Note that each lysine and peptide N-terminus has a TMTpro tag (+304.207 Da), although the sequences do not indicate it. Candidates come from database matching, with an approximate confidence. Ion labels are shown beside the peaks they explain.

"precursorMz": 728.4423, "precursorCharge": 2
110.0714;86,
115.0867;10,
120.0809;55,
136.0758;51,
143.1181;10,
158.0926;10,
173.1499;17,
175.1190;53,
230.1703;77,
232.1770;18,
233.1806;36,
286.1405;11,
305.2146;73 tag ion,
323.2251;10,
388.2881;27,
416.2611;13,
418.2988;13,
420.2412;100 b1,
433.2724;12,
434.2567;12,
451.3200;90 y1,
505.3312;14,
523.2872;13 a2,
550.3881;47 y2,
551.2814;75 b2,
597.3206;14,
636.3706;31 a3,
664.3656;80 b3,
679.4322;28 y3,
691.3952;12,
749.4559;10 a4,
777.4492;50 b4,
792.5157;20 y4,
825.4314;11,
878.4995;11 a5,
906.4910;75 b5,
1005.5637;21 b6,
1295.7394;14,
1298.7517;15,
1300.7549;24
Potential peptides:
- DMLLEVK (prob. 0.99)
Molecular formula: C53[13C]14H116N10[15N]4O18S
Monoisotopic mass: 1454.8664 Da
Mass error: +2.5 ppm
Explained intensity: 54%
Bond coverage: 6 of 6
Protein match: Hexokinase-1 (HK1, P19367)
Location: 482-488
Organism: Homo sapiens
Stretches of unproven order: none

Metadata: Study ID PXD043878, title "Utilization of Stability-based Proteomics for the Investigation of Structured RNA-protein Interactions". The sample under study is from Homo sapiens. Experimental condition: strain: LNCaP; material: nuclear lysate. The protease used was trypsin. Note that the data were acquired on Orbitrap Exploris 480 with HCD fragmentation.